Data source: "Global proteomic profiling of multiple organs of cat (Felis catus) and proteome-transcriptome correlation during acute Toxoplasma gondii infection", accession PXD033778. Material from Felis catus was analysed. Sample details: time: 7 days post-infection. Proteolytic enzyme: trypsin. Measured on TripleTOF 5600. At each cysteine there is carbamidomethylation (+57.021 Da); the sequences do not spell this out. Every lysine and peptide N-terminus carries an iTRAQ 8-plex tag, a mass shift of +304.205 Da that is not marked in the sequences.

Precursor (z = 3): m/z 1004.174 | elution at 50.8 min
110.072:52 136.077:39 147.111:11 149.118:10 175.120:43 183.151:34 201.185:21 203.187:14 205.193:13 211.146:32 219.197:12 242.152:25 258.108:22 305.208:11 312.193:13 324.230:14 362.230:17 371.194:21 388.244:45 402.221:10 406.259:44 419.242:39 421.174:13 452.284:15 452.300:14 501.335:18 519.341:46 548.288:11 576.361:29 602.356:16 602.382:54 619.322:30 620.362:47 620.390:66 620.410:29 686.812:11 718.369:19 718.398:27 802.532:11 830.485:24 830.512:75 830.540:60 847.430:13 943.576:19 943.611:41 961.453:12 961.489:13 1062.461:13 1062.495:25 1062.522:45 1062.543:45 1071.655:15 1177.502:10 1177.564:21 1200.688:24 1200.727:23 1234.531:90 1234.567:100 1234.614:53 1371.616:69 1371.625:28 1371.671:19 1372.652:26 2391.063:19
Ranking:
* TLTPIIQEYFEHGDTNEVAEMLR, almost certain, 99%
Matched intensity: 50% | Bond coverage: 18 of 22 | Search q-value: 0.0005 | Source protein: Programmed cell death protein 4 (PDCD4, A0ABI7W1L7) | Position in protein: 167-189 | Protein's organism: Felis catus | Precursor neutral mass: 3009.500 Da | Residues whose order the peaks leave open: P4-I5, Y9-E11, M21-L22
Ion assignments: y1 +R = 175.120 | y3 +ML = 419.242 | y4 +E = 548.288 | y5 +A = 619.322 | y6 +V = 718.398 | y7 +E = 847.430 | y8 +N = 961.489 | y9 +T = 1062.522 | y10 +D = 1177.564 | y11 +G = 1234.567 | y12 +H = 1371.625 | b1 +T = 406.259 | b2 +L = 519.341 | b3 +T = 620.390 | b5 +PI = 830.540 | b6 +I = 943.611 | b7 +Q = 1071.655 | b8 +E = 1200.727 | y3-NH3 = 402.221 | b2-H2O = 501.335 | b3-H2O = 602.382 | a5 = 802.532 | internal QE = 258.108 | internal LTP = 312.193 | internal PII = 324.230 | internal IQE = 371.194 | internal QEY = 421.174 | internal PIIQ = 452.284 | immonium H = 110.072 | immonium Y = 136.077